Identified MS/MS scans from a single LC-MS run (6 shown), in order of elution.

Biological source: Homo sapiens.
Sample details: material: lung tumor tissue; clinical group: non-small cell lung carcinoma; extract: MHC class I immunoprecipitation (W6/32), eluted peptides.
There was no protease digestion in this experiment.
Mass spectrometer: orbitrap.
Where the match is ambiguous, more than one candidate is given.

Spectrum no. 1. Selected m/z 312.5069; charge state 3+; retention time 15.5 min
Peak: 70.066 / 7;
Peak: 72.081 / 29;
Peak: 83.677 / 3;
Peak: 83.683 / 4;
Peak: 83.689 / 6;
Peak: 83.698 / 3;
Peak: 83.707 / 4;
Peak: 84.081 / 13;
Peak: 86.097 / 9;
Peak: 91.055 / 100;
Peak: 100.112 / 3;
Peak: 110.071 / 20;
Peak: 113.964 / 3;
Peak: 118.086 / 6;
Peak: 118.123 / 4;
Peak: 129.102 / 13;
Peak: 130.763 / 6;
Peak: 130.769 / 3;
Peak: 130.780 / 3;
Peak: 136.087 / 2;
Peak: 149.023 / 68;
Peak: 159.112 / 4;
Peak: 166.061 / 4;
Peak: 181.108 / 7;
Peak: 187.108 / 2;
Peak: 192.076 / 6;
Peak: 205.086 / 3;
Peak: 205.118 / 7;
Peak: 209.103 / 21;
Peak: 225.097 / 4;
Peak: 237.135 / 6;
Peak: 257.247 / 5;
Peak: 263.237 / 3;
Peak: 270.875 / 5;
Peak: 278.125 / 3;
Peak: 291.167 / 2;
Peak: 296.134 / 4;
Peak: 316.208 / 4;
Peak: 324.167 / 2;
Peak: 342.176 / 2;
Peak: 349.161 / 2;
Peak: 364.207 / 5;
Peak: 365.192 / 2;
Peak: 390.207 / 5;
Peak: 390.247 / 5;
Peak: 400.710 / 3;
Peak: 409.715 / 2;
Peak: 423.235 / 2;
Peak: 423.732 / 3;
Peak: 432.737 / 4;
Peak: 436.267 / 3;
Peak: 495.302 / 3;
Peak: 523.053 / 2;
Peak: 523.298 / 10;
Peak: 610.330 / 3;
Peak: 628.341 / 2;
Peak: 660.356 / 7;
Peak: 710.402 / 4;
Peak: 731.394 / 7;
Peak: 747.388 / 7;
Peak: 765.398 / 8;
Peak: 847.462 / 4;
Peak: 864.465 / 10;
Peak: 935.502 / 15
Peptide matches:
1) AHSAKVHSV, 0.99
Formula: C40H66N14O12; Calculated monoisotopic mass: 934.4985 Da; Precursor neutral mass: 934.499 Da; Stretches of unproven order: A4-V6
Marked peaks:
Peak: 70.066 / 7 "none";
Peak: 72.081 / 29 "V immonium";
Peak: 83.677 / 3 "none";
Peak: 83.683 / 4 "none";
Peak: 83.689 / 6 "none";
Peak: 83.698 / 3 "none";
Peak: 83.707 / 4 "none";
Peak: 84.081 / 13 "K-NH3 immonium";
Peak: 86.097 / 9 "none";
Peak: 91.055 / 100 "none";
Peak: 100.112 / 3 "none";
Peak: 110.071 / 20 "H immonium";
Peak: 113.964 / 3 "none";
Peak: 118.086 / 6 "y1+";
Peak: 118.123 / 4 "none";
Peak: 129.102 / 13 "none";
Peak: 130.763 / 6 "none";
Peak: 130.769 / 3 "none";
Peak: 130.780 / 3 "none";
Peak: 136.087 / 2 "none";
Peak: 149.023 / 68 "none";
Peak: 159.112 / 4 "none";
Peak: 166.061 / 4 "none";
Peak: 181.108 / 7 "a2+";
Peak: 187.108 / 2 "y2-H2O+";
Peak: 192.076 / 6 "none";
Peak: 205.086 / 3 "none";
Peak: 205.118 / 7 "y2+";
Peak: 209.103 / 21 "b2+";
Peak: 225.097 / 4 "none";
Peak: 237.135 / 6 "none";
Peak: 257.247 / 5 "none";
Peak: 263.237 / 3 "none";
Peak: 270.875 / 5 "none";
Peak: 278.125 / 3 "b3-H2O+";
Peak: 291.167 / 2 "none";
Peak: 296.134 / 4 "b3+";
Peak: 316.208 / 4 "none";
Peak: 324.167 / 2 "y3-H2O+";
Peak: 342.176 / 2 "y3+";
Peak: 349.161 / 2 "b4-H2O+";
Peak: 364.207 / 5 "y7++";
Peak: 365.192 / 2 "none";
Peak: 390.207 / 5 "none";
Peak: 390.247 / 5 "none";
Peak: 400.710 / 3 "b8-H2O++";
Peak: 409.715 / 2 "b8++";
Peak: 423.235 / 2 "y4-H2O+";
Peak: 423.732 / 3 "y8-H2O++";
Peak: 432.737 / 4 "y8++";
Peak: 436.267 / 3 "AKVH internal";
Peak: 495.302 / 3 "none";
Peak: 523.053 / 2 "none";
Peak: 523.298 / 10 "none";
Peak: 610.330 / 3 "none";
Peak: 628.341 / 2 "none";
Peak: 660.356 / 7 "none";
Peak: 710.402 / 4 "none";
Peak: 731.394 / 7 "b7+";
Peak: 747.388 / 7 "none";
Peak: 765.398 / 8 "none";
Peak: 847.462 / 4 "none";
Peak: 864.465 / 10 "y8+";
Peak: 935.502 / 15 "precursor+"

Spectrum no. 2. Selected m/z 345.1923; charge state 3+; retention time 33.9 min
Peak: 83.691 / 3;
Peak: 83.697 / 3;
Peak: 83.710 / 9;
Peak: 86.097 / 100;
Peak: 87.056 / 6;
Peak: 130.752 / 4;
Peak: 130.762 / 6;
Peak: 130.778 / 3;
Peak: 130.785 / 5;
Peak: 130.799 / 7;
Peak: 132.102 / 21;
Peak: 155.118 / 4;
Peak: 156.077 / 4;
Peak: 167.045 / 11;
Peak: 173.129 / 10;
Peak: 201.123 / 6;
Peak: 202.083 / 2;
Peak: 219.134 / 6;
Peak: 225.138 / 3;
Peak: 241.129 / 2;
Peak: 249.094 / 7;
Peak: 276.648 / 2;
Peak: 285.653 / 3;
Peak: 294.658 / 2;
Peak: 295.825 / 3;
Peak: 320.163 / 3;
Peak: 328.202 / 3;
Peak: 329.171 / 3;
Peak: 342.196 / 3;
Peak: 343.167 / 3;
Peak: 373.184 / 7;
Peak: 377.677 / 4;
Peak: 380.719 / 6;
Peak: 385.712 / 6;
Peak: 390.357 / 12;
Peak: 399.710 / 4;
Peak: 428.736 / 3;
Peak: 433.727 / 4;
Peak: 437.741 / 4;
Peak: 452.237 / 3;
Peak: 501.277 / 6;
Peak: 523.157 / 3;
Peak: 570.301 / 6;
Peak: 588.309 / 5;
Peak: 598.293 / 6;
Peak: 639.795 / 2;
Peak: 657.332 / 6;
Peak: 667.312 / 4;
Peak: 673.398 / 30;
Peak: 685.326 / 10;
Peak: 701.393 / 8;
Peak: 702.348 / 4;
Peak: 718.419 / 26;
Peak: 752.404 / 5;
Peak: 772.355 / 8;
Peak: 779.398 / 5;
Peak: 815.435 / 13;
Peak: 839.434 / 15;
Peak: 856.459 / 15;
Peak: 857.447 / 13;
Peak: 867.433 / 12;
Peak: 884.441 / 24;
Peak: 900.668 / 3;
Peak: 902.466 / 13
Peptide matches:
1) TRDKSINSL, 0.99
Formula: C42H76N14O16; Calculated monoisotopic mass: 1032.5564 Da; Precursor neutral mass: 1032.555 Da; Stretches of unproven order: T1-D3
Marked peaks:
Peak: 83.691 / 3 "none";
Peak: 83.697 / 3 "none";
Peak: 83.710 / 9 "none";
Peak: 86.097 / 100 "L/I immonium";
Peak: 87.056 / 6 "N immonium";
Peak: 130.752 / 4 "none";
Peak: 130.762 / 6 "none";
Peak: 130.778 / 3 "none";
Peak: 130.785 / 5 "none";
Peak: 130.799 / 7 "none";
Peak: 132.102 / 21 "y1+";
Peak: 155.118 / 4 "none";
Peak: 156.077 / 4 "none";
Peak: 167.045 / 11 "none";
Peak: 173.129 / 10 "none";
Peak: 201.123 / 6 "y2-H2O+";
Peak: 202.083 / 2 "NS internal";
Peak: 219.134 / 6 "y2+";
Peak: 225.138 / 3 "none";
Peak: 241.129 / 2 "b2-NH3+";
Peak: 249.094 / 7 "none";
Peak: 276.648 / 2 "none";
Peak: 285.653 / 3 "b5-H2O++";
Peak: 294.658 / 2 "b5++";
Peak: 295.825 / 3 "none";
Peak: 320.163 / 3 "none";
Peak: 328.202 / 3 "none";
Peak: 329.171 / 3 "none";
Peak: 342.196 / 3 "b6-H2O++";
Peak: 343.167 / 3 "none";
Peak: 373.184 / 7 "b3+";
Peak: 377.677 / 4 "none";
Peak: 380.719 / 6 "none";
Peak: 385.712 / 6 "none";
Peak: 390.357 / 12 "none";
Peak: 399.710 / 4 "b7-NH3++";
Peak: 428.736 / 3 "none";
Peak: 433.727 / 4 "none";
Peak: 437.741 / 4 "none";
Peak: 452.237 / 3 "none";
Peak: 501.277 / 6 "b4+";
Peak: 523.157 / 3 "none";
Peak: 570.301 / 6 "b5-H2O+";
Peak: 588.309 / 5 "b5+";
Peak: 598.293 / 6 "none";
Peak: 639.795 / 2 "none";
Peak: 657.332 / 6 "none";
Peak: 667.312 / 4 "none";
Peak: 673.398 / 30 "a6+";
Peak: 685.326 / 10 "none";
Peak: 701.393 / 8 "b6+";
Peak: 702.348 / 4 "none";
Peak: 718.419 / 26 "none";
Peak: 752.404 / 5 "none";
Peak: 772.355 / 8 "none";
Peak: 779.398 / 5 "none";
Peak: 815.435 / 13 "b7+";
Peak: 839.434 / 15 "none";
Peak: 856.459 / 15 "none";
Peak: 857.447 / 13 "none";
Peak: 867.433 / 12 "none";
Peak: 884.441 / 24 "none";
Peak: 900.668 / 3 "none";
Peak: 902.466 / 13 "b8+"

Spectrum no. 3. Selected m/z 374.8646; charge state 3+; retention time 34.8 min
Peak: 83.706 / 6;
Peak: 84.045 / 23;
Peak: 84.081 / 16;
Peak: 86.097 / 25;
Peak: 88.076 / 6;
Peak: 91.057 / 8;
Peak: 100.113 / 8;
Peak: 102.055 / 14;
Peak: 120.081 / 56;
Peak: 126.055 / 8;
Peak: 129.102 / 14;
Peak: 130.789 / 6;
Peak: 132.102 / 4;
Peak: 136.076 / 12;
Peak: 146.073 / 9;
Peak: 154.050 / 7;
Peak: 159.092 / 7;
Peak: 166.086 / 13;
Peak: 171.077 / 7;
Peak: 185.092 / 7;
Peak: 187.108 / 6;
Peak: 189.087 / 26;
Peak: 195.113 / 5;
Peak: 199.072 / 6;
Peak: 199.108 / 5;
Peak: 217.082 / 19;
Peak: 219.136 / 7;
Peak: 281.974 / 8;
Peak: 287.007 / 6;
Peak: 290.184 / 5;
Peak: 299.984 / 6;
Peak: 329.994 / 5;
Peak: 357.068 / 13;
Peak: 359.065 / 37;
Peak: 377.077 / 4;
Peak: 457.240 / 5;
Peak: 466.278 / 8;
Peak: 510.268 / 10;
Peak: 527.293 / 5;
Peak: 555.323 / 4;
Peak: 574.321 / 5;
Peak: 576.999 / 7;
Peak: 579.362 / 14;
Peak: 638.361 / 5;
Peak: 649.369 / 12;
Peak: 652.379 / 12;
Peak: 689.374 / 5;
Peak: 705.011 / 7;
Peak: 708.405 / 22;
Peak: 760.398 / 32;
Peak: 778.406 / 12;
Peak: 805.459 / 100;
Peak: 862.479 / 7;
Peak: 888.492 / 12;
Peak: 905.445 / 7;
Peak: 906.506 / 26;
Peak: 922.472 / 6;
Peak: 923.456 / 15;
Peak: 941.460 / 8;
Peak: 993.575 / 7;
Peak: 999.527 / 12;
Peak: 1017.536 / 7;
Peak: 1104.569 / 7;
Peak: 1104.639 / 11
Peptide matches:
1) SETPEIRKY, 0.99
Formula: C49H79N13O17; Calculated monoisotopic mass: 1121.5717 Da; Precursor neutral mass: 1121.572 Da; Stretches of unproven order: S1-E2, R7-Y9
Marked peaks:
Peak: 83.706 / 6 "none";
Peak: 84.045 / 23 "E-H2O immonium";
Peak: 84.081 / 16 "K-NH3 immonium";
Peak: 86.097 / 25 "L/I immonium";
Peak: 88.076 / 6 "none";
Peak: 91.057 / 8 "none";
Peak: 100.113 / 8 "none";
Peak: 102.055 / 14 "E immonium";
Peak: 120.081 / 56 "none";
Peak: 126.055 / 8 "none";
Peak: 129.102 / 14 "none";
Peak: 130.789 / 6 "none";
Peak: 132.102 / 4 "none";
Peak: 136.076 / 12 "Y immonium";
Peak: 146.073 / 9 "none";
Peak: 154.050 / 7 "none";
Peak: 159.092 / 7 "none";
Peak: 166.086 / 13 "none";
Peak: 171.077 / 7 "none";
Peak: 185.092 / 7 "none";
Peak: 187.108 / 6 "none";
Peak: 189.087 / 26 "a2+";
Peak: 195.113 / 5 "none";
Peak: 199.072 / 6 "b2-H2O+";
Peak: 199.108 / 5 "none";
Peak: 217.082 / 19 "b2+";
Peak: 219.136 / 7 "none";
Peak: 281.974 / 8 "none";
Peak: 287.007 / 6 "none";
Peak: 290.184 / 5 "y4++";
Peak: 299.984 / 6 "none";
Peak: 329.994 / 5 "none";
Peak: 357.068 / 13 "none";
Peak: 359.065 / 37 "none";
Peak: 377.077 / 4 "none";
Peak: 457.240 / 5 "none";
Peak: 466.278 / 8 "y3+";
Peak: 510.268 / 10 "none";
Peak: 527.293 / 5 "none";
Peak: 555.323 / 4 "none";
Peak: 574.321 / 5 "none";
Peak: 576.999 / 7 "none";
Peak: 579.362 / 14 "y4+";
Peak: 638.361 / 5 "none";
Peak: 649.369 / 12 "none";
Peak: 652.379 / 12 "none";
Peak: 689.374 / 5 "none";
Peak: 705.011 / 7 "none";
Peak: 708.405 / 22 "y5+";
Peak: 760.398 / 32 "none";
Peak: 778.406 / 12 "none";
Peak: 805.459 / 100 "y6+";
Peak: 862.479 / 7 "none";
Peak: 888.492 / 12 "y7-H2O+";
Peak: 905.445 / 7 "none";
Peak: 906.506 / 26 "y7+";
Peak: 922.472 / 6 "none";
Peak: 923.456 / 15 "none";
Peak: 941.460 / 8 "none";
Peak: 993.575 / 7 "none";
Peak: 999.527 / 12 "none";
Peak: 1017.536 / 7 "y8-H2O+";
Peak: 1104.569 / 7 "none";
Peak: 1104.639 / 11 "none"

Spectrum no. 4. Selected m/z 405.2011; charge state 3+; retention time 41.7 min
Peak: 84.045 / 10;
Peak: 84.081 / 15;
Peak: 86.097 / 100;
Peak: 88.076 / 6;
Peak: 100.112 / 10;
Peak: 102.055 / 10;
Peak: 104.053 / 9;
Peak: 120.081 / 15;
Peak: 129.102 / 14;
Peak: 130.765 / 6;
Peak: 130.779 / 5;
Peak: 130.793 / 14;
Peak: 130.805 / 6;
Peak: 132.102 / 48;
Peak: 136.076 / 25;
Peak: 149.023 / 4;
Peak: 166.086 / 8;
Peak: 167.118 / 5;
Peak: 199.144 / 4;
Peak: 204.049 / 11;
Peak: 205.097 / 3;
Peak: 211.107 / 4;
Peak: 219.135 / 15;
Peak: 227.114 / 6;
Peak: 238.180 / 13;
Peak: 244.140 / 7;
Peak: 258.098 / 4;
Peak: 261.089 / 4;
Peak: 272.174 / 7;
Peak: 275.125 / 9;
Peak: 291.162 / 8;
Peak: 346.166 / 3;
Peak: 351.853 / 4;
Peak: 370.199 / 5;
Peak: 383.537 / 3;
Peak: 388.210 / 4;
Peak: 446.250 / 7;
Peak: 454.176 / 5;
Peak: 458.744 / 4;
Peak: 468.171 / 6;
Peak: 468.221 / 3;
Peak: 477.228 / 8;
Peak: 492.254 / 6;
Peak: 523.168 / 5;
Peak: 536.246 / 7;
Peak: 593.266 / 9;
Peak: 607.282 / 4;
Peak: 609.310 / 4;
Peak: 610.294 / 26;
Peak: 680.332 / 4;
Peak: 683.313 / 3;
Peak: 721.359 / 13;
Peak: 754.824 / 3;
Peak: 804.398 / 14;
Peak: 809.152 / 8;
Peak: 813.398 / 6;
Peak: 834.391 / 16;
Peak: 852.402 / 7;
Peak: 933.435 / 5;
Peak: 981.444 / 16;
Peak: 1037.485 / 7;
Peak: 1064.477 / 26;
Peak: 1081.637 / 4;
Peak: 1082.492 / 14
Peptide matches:
1) SRYEGKMETL, 0.99
Formula: C51H84N14O18S; Calculated monoisotopic mass: 1212.5809 Da; Precursor neutral mass: 1212.581 Da; Stretches of unproven order: S1-R2, Y3-E4
Marked peaks:
Peak: 84.045 / 10 "E-H2O immonium";
Peak: 84.081 / 15 "K-NH3 immonium";
Peak: 86.097 / 100 "L/I immonium";
Peak: 88.076 / 6 "none";
Peak: 100.112 / 10 "none";
Peak: 102.055 / 10 "E immonium";
Peak: 104.053 / 9 "M immonium";
Peak: 120.081 / 15 "none";
Peak: 129.102 / 14 "none";
Peak: 130.765 / 6 "none";
Peak: 130.779 / 5 "none";
Peak: 130.793 / 14 "none";
Peak: 130.805 / 6 "none";
Peak: 132.102 / 48 "y1+";
Peak: 136.076 / 25 "Y immonium";
Peak: 149.023 / 4 "none";
Peak: 166.086 / 8 "none";
Peak: 167.118 / 5 "none";
Peak: 199.144 / 4 "none";
Peak: 204.049 / 11 "none";
Peak: 205.097 / 3 "none";
Peak: 211.107 / 4 "none";
Peak: 219.135 / 15 "none";
Peak: 227.114 / 6 "b2-NH3+";
Peak: 238.180 / 13 "none";
Peak: 244.140 / 7 "b2+";
Peak: 258.098 / 4 "none";
Peak: 261.089 / 4 "ME internal";
Peak: 272.174 / 7 "none";
Peak: 275.125 / 9 "none";
Peak: 291.162 / 8 "none";
Peak: 346.166 / 3 "none";
Peak: 351.853 / 4 "none";
Peak: 370.199 / 5 "none";
Peak: 383.537 / 3 "none";
Peak: 388.210 / 4 "none";
Peak: 446.250 / 7 "none";
Peak: 454.176 / 5 "none";
Peak: 458.744 / 4 "none";
Peak: 468.171 / 6 "none";
Peak: 468.221 / 3 "none";
Peak: 477.228 / 8 "none";
Peak: 492.254 / 6 "none";
Peak: 523.168 / 5 "none";
Peak: 536.246 / 7 "b4+";
Peak: 593.266 / 9 "b5+";
Peak: 607.282 / 4 "none";
Peak: 609.310 / 4 "none";
Peak: 610.294 / 26 "none";
Peak: 680.332 / 4 "none";
Peak: 683.313 / 3 "none";
Peak: 721.359 / 13 "b6+";
Peak: 754.824 / 3 "none";
Peak: 804.398 / 14 "none";
Peak: 809.152 / 8 "none";
Peak: 813.398 / 6 "none";
Peak: 834.391 / 16 "b7-H2O+";
Peak: 852.402 / 7 "b7+";
Peak: 933.435 / 5 "none";
Peak: 981.444 / 16 "b8+";
Peak: 1037.485 / 7 "none";
Peak: 1064.477 / 26 "b9-H2O+";
Peak: 1081.637 / 4 "none";
Peak: 1082.492 / 14 "b9+"

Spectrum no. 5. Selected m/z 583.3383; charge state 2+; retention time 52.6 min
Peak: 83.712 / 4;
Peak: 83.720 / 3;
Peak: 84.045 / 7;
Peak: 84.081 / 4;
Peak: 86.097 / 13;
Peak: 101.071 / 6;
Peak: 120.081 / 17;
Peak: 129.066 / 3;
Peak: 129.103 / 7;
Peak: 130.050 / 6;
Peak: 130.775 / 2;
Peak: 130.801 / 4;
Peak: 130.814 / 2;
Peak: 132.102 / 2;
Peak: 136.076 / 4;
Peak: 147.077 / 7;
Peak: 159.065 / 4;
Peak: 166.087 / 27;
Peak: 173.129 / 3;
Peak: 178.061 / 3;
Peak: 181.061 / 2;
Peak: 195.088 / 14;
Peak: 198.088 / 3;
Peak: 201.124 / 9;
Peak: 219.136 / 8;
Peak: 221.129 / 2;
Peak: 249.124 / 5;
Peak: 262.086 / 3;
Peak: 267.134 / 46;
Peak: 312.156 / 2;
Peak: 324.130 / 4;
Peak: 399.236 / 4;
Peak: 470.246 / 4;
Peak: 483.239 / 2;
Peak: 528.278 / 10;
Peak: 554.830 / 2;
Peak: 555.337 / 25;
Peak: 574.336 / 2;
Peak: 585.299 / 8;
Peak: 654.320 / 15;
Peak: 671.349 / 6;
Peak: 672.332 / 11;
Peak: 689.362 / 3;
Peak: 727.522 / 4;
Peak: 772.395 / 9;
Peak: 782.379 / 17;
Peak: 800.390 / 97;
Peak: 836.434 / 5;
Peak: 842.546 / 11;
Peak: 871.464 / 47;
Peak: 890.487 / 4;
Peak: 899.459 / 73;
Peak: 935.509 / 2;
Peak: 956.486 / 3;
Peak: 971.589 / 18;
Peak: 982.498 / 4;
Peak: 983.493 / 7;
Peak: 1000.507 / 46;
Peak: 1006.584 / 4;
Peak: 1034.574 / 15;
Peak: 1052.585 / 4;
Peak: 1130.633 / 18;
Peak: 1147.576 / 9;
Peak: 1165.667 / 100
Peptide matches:
1) GHEDKIRVVL, 0.90
Formula: C51H88N16O15; Calculated monoisotopic mass: 1164.6615 Da; Precursor neutral mass: 1164.662 Da; Stretches of unproven order: K5-R7
Marked peaks:
Peak: 83.712 / 4 "none";
Peak: 83.720 / 3 "none";
Peak: 84.045 / 7 "E-H2O immonium";
Peak: 84.081 / 4 "K-NH3 immonium";
Peak: 86.097 / 13 "L/I immonium";
Peak: 101.071 / 6 "none";
Peak: 120.081 / 17 "none";
Peak: 129.066 / 3 "none";
Peak: 129.103 / 7 "none";
Peak: 130.050 / 6 "none";
Peak: 130.775 / 2 "none";
Peak: 130.801 / 4 "none";
Peak: 130.814 / 2 "none";
Peak: 132.102 / 2 "y1+";
Peak: 136.076 / 4 "none";
Peak: 147.077 / 7 "none";
Peak: 159.065 / 4 "none";
Peak: 166.087 / 27 "none";
Peak: 173.129 / 3 "none";
Peak: 178.061 / 3 "none";
Peak: 181.061 / 2 "none";
Peak: 195.088 / 14 "b2+";
Peak: 198.088 / 3 "none";
Peak: 201.124 / 9 "none";
Peak: 219.136 / 8 "none";
Peak: 221.129 / 2 "none";
Peak: 249.124 / 5 "none";
Peak: 262.086 / 3 "none";
Peak: 267.134 / 46 "none";
Peak: 312.156 / 2 "none";
Peak: 324.130 / 4 "b3+";
Peak: 399.236 / 4 "none";
Peak: 470.246 / 4 "none";
Peak: 483.239 / 2 "none";
Peak: 528.278 / 10 "none";
Peak: 554.830 / 2 "y9++";
Peak: 555.337 / 25 "none";
Peak: 574.336 / 2 "precursor-H2O++";
Peak: 585.299 / 8 "none";
Peak: 654.320 / 15 "none";
Peak: 671.349 / 6 "none";
Peak: 672.332 / 11 "none";
Peak: 689.362 / 3 "none";
Peak: 727.522 / 4 "y6+";
Peak: 772.395 / 9 "none";
Peak: 782.379 / 17 "none";
Peak: 800.390 / 97 "none";
Peak: 836.434 / 5 "b7+";
Peak: 842.546 / 11 "y7+";
Peak: 871.464 / 47 "none";
Peak: 890.487 / 4 "none";
Peak: 899.459 / 73 "none";
Peak: 935.509 / 2 "b8+";
Peak: 956.486 / 3 "none";
Peak: 971.589 / 18 "y8+";
Peak: 982.498 / 4 "none";
Peak: 983.493 / 7 "none";
Peak: 1000.507 / 46 "none";
Peak: 1006.584 / 4 "a9+";
Peak: 1034.574 / 15 "b9+";
Peak: 1052.585 / 4 "none";
Peak: 1130.633 / 18 "none";
Peak: 1147.576 / 9 "none";
Peak: 1165.667 / 100 "precursor+"

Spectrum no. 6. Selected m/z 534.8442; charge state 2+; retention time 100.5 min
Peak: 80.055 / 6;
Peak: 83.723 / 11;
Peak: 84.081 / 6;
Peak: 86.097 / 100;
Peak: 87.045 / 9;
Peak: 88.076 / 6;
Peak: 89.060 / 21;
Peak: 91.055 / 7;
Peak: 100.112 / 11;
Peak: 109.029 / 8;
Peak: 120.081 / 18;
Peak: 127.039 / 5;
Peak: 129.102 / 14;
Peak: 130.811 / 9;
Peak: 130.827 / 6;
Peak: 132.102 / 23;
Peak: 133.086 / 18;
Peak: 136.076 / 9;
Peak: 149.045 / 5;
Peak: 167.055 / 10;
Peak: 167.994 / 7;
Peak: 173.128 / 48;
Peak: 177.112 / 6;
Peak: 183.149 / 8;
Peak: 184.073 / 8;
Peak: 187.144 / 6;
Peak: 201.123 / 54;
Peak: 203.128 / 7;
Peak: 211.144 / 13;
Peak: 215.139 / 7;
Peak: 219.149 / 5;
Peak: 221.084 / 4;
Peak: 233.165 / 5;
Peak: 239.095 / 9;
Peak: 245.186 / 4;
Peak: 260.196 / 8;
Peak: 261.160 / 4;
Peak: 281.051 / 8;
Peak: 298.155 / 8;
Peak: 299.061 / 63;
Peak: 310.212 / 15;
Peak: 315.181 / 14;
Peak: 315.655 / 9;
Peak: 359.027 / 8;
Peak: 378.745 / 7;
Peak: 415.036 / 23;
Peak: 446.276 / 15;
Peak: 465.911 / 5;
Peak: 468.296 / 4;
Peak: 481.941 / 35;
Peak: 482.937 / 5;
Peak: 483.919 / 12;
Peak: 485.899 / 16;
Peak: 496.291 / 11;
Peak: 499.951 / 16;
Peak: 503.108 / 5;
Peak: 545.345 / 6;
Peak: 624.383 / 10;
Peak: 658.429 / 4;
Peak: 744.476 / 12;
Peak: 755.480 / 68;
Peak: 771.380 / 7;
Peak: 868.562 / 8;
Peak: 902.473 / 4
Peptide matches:
1) SLLPLVWKI, 0.99
Formula: C54H89N11O11; Calculated monoisotopic mass: 1067.6743 Da; Precursor neutral mass: 1067.674 Da; Stretches of unproven order: S1-L2
Marked peaks:
Peak: 80.055 / 6 "none";
Peak: 83.723 / 11 "none";
Peak: 84.081 / 6 "K-NH3 immonium";
Peak: 86.097 / 100 "L/I immonium";
Peak: 87.045 / 9 "none";
Peak: 88.076 / 6 "none";
Peak: 89.060 / 21 "none";
Peak: 91.055 / 7 "none";
Peak: 100.112 / 11 "none";
Peak: 109.029 / 8 "none";
Peak: 120.081 / 18 "none";
Peak: 127.039 / 5 "none";
Peak: 129.102 / 14 "none";
Peak: 130.811 / 9 "none";
Peak: 130.827 / 6 "none";
Peak: 132.102 / 23 "y1+";
Peak: 133.086 / 18 "none";
Peak: 136.076 / 9 "none";
Peak: 149.045 / 5 "none";
Peak: 167.055 / 10 "none";
Peak: 167.994 / 7 "none";
Peak: 173.128 / 48 "a2+";
Peak: 177.112 / 6 "none";
Peak: 183.149 / 8 "none";
Peak: 184.073 / 8 "none";
Peak: 187.144 / 6 "none";
Peak: 201.123 / 54 "b2+";
Peak: 203.128 / 7 "none";
Peak: 211.144 / 13 "none";
Peak: 215.139 / 7 "none";
Peak: 219.149 / 5 "none";
Peak: 221.084 / 4 "none";
Peak: 233.165 / 5 "none";
Peak: 239.095 / 9 "none";
Peak: 245.186 / 4 "none";
Peak: 260.196 / 8 "y2+";
Peak: 261.160 / 4 "none";
Peak: 281.051 / 8 "none";
Peak: 298.155 / 8 "none";
Peak: 299.061 / 63 "none";
Peak: 310.212 / 15 "PLV internal";
Peak: 315.181 / 14 "none";
Peak: 315.655 / 9 "none";
Peak: 359.027 / 8 "none";
Peak: 378.745 / 7 "none";
Peak: 415.036 / 23 "none";
Peak: 446.276 / 15 "y3+";
Peak: 465.911 / 5 "none";
Peak: 468.296 / 4 "none";
Peak: 481.941 / 35 "none";
Peak: 482.937 / 5 "none";
Peak: 483.919 / 12 "none";
Peak: 485.899 / 16 "none";
Peak: 496.291 / 11 "PLVW internal";
Peak: 499.951 / 16 "none";
Peak: 503.108 / 5 "none";
Peak: 545.345 / 6 "y4+";
Peak: 624.383 / 10 "PLVWK internal";
Peak: 658.429 / 4 "y5+";
Peak: 744.476 / 12 "none";
Peak: 755.480 / 68 "y6+";
Peak: 771.380 / 7 "none";
Peak: 868.562 / 8 "y7+";
Peak: 902.473 / 4 "none"